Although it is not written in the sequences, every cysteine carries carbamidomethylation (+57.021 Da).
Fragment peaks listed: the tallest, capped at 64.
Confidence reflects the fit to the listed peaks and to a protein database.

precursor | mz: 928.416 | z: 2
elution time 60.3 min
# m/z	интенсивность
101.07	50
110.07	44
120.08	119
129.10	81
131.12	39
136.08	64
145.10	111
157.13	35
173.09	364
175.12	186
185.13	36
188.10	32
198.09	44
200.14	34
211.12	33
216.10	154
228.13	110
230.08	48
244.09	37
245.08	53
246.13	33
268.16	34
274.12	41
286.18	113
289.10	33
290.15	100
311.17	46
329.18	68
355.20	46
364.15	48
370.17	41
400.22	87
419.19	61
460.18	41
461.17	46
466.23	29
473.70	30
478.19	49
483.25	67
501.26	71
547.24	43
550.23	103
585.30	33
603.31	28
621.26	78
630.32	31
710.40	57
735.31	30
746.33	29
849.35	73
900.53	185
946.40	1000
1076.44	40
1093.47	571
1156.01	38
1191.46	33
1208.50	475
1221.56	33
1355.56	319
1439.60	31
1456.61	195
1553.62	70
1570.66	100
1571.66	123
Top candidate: TALNTFDFPNNAMEDR
Conf.: 99%
Lower-ranked matches: nothing close
Modifications: none
Elemental formula: C79H118N22O28S
Calculated mass: 1854.8207 Da
Matched intensity: 83%
Bond coverage: 14 of 15
Order not shown by the fragments: T1-A2
Peak identities: 175.12 -> y1+, 290.15 -> y2+, 419.19 -> y3+, 550.23 -> y4+, 621.26 -> y5+, 735.31 -> y6+, 849.35 -> y7+, 946.40 -> y8+, 473.70 -> y8++, 1093.47 -> y9+, 547.24 -> y9++, 1208.50 -> y10+, 1355.56 -> y11+, 1456.61 -> y12+, 1570.66 -> y13+, 173.09 -> b2+, 286.18 -> b3+, 400.22 -> b4+, 501.26 -> b5+, 1076.44 -> y9-NH3+, 1191.46 -> y10-NH3+, 1439.60 -> y12-NH3+, 1553.62 -> y13-NH3+, 268.16 -> b3-H2O+, 483.25 -> b5-H2O+, 630.32 -> b6-H2O+, 746.33 -> b7-NH3+, 145.10 -> a2+, 157.13 -> int AL-CO, 185.13 -> int AL, 188.10 -> int NT-CO, 198.09 -> int NT-H2O, 200.14 -> int LN-CO, 216.10 -> int NT, 228.13 -> int LN, 245.08 -> int ED, 311.17 -> int LNT-H2O, 329.18 -> int LNT, 364.15 -> int TFD, 478.19 -> int NTFD, 120.08 -> immonium F, 1571.66 -> y13+ iso1

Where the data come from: The sample derives from Actinia fragacea. Recorded for this sample: material: nematocysts; extract: SDT buffer protein extract, trypsin digest. The protein sample was treated with trypsin for digestion. Instrument used: Q Exactive HF.